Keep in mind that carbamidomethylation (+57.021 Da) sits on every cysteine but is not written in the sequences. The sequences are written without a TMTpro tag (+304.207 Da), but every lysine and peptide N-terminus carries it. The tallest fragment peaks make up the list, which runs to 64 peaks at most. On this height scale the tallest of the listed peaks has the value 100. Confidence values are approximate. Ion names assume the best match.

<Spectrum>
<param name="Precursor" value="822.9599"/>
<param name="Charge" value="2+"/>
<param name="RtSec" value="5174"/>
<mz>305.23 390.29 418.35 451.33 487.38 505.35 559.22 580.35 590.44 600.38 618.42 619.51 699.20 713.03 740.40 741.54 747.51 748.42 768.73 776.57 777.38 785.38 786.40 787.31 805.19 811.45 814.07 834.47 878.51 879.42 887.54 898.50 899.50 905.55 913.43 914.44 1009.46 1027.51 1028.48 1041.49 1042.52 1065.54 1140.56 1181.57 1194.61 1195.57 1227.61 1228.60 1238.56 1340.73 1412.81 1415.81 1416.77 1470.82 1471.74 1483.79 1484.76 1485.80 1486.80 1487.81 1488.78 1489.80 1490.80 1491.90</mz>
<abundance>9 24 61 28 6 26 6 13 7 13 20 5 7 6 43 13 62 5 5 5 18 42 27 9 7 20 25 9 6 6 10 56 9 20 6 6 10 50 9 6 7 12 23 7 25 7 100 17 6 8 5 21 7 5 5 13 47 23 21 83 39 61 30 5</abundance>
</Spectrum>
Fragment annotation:
mz,ion
451.33,y1
580.35,y2
740.40,y3
811.45,y4
898.50,y5
1027.51,y6
1140.56,y7
1227.61,y8
418.35,b1
505.35,b2
618.42,b3
747.51,b4
834.47,b5
905.55,b6
1065.54,b7
1194.61,b8
1009.46,y6-H2O
487.38,b2-H2O
600.38,b3-H2O
887.54,b6-H2O
390.29,a1
590.44,a3
814.07,precursor-H2O++
619.51,b3 isotope
741.54,y3 isotope
748.42,b4 isotope
899.50,y5 isotope
1028.48,y6 isotope
1195.57,b8 isotope
1228.60,y8 isotope
Suggested sequence: ISIESACEK (99%)
Monoisotopic mass: 1643.9050 Da
Bond coverage: 8 of 8
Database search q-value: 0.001
Source protein: Mediator of RNA polymerase II transcription subunit 17 (MED17, Q9NVC6)

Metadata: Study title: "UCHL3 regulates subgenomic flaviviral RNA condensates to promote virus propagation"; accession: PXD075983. The sample was taken from Homo sapiens. The study asks which host proteins associate with Zika virus subgenomic flaviviral RNA (sfRNA) during infection. HEK293 cells expressing a BoxB-tagged sfRNA or a control RNA motif together with the BASU biotin ligase were infected with Zika virus or mock-infected, and biotinylated proteins were captured on streptavidin and quantified by isobaric-labelled LC-MS/MS. The sample: strain: HEK293; material: streptavidin pulldown of cell lysate; extract: biotinylated proteins (BASU proximity labelling, streptavidin enrichment); mixed conditions: ZIKV sfRNA-BoxB or control RNA motif, Zika virus or mock infection. Protease for the digest: trypsin. Instrument: Q Exactive HF (fragmentation by CID). Expect fragment mass errors of up to 0.5 m/z.